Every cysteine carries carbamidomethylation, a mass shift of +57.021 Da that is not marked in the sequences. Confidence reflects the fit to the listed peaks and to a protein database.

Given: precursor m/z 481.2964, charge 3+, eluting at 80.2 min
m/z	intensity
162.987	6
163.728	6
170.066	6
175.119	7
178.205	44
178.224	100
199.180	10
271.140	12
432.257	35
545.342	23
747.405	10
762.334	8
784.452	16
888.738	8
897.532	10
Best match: VK[+114.0429]LVTELLSGIR (0.90)
Modified residues: a diglycine remnant of ubiquitin on K2
Precursor error: +0.7 ppm
Share of listed intensity explained: 30%
Bonds covered: 4 of 11
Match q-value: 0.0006
Source protein: ATP-binding cassette sub-family C member 10 (ABCC10, Q5T3U5)
Species: Homo sapiens
Precursor neutral mass: 1440.867 Da
Assignments:
| m/z | ion |
|---|---|
| 175.119 | y(1) |
| 432.257 | y(4) |
| 545.342 | y(5) |
| 784.452 | b(6) |
| 897.532 | b(7) |

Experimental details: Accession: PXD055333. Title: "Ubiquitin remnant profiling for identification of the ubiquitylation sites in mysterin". Taxon: Homo sapiens. The sample: strain: HEK293T; material: cells; genotype: mysterin wild type overexpression; extract: K-ε-GG ubiquitin remnant peptide enrichment. Cleaved with trypsin. Fragmentation: HCD; instrument: Orbitrap Fusion Lumos.